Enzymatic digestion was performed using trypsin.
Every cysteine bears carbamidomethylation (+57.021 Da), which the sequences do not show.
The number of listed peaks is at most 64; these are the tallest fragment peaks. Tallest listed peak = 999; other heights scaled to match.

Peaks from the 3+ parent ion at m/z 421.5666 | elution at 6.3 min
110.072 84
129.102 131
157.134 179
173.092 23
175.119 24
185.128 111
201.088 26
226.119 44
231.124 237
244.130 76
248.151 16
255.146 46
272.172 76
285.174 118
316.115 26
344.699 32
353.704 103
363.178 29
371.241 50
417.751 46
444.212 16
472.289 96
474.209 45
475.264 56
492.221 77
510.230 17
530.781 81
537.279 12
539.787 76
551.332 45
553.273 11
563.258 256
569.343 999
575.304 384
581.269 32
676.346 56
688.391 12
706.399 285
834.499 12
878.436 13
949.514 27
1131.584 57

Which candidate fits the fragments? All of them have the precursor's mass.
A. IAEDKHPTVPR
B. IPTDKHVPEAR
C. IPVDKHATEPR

The answer is A.

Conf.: confident
Peak labels: 175.119 (y1), 272.172 (y2), 371.241 (y3), 472.289 (y4), 569.343 (y5), 285.174 (y5++), 706.399 (y6), 353.704 (y6++), 834.499 (y7), 417.751 (y7++), 949.514 (y8), 475.264 (y8++), 539.787 (y9++), 575.304 (y10++), 185.128 (b2), 255.146 (y2-NH3), 551.332 (y5-H2O), 688.391 (y6-H2O), 344.699 (y6-H2O++), 530.781 (y9-H2O++), 1131.584 (y10-H2O), 676.346 (b6-H2O), 157.134 (a2), 173.092 (int(AE-CO)), 201.088 (int(AE)), 244.130 (int(DK)), 316.115 (int(AED)), 444.212 (int(AEDK)), 510.230 (int(EDKH)), 110.072 (Imm-H)